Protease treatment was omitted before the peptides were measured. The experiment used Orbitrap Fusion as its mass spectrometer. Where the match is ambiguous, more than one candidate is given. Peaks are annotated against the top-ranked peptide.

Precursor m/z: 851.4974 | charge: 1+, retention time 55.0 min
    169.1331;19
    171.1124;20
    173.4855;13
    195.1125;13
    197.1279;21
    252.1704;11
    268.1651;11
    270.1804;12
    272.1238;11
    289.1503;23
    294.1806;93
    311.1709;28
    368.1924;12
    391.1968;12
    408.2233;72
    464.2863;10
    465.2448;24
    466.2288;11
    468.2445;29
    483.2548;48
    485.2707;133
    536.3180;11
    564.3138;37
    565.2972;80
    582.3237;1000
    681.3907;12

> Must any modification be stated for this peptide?
No.

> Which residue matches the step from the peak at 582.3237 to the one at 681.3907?
With a residue mass of 99.0684, valine (V) matches the gap of 99.0670.

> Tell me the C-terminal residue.
V, that is, valine.

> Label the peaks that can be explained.
582.3237 (y6) | 485.2707 (y5) | 294.1806 (VPP internal) | 565.2972 (y6-NH3) | 408.2233 (PPVN internal) | 468.2445 (y5-NH3) | 311.1709 (PVN internal) | 465.2448 (PPVNG internal) | 289.1503 (y3) | 197.1279 (VP internal) | 171.1124 (b2) | 169.1331 (VP-CO internal) | 195.1125 (PP internal) | 368.1924 (PVNG internal) | 681.3907 (y7) | 270.1804 (b3) | 464.2863 (b5)

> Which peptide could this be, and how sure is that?
AVVPPVNGV [0.99]

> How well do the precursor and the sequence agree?
Calculated m/z 851.4985 implies an error of -1.3 ppm.